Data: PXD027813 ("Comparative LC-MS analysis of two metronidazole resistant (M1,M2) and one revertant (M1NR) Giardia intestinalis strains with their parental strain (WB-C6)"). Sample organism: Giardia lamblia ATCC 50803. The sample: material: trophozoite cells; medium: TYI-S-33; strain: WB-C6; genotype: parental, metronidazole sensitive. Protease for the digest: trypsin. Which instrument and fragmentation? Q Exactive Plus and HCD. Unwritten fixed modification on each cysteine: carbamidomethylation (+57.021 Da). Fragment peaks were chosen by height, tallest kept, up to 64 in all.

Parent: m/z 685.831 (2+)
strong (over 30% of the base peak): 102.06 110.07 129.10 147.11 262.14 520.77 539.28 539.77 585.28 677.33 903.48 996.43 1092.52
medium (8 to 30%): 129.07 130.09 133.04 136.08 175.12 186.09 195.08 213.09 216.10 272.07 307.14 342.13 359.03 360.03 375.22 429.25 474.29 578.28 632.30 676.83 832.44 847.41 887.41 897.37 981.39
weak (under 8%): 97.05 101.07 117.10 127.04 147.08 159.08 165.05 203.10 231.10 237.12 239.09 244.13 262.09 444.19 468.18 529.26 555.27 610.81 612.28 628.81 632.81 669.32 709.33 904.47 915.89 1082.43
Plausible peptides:
1. NTDHATQEVIDK (confident)
Molecular formula: C56H91N17O23 | Theoretical neutral mass: 1369.6474 Da | Intensity explained: 52% | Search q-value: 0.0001 | Source protein: Transcription factor (GL50803_0016568, A8BJJ3) | Taxon: Giardia intestinalis | Neutral mass: 1369.647 Da
Assignments: 101.07 (Q immonium), 102.06 (E immonium), 110.07 (H immonium), 129.10 (y1-H2O+), 130.09 (y1-NH3+), 147.11 (y1+), 216.10 (b2+), 244.13 (y2-H2O+), 262.14 (y2+), 375.22 (y3+), 468.18 (b4+), 474.29 (y4+), 520.77 (y9++), 578.28 (y10++), 628.81 (y11++), 676.83 (prec-H2O++), 677.33 (prec-H2O++ isotope), 832.44 (y7+), 897.37 (b8+), 903.48 (y8+), 996.43 (b9+)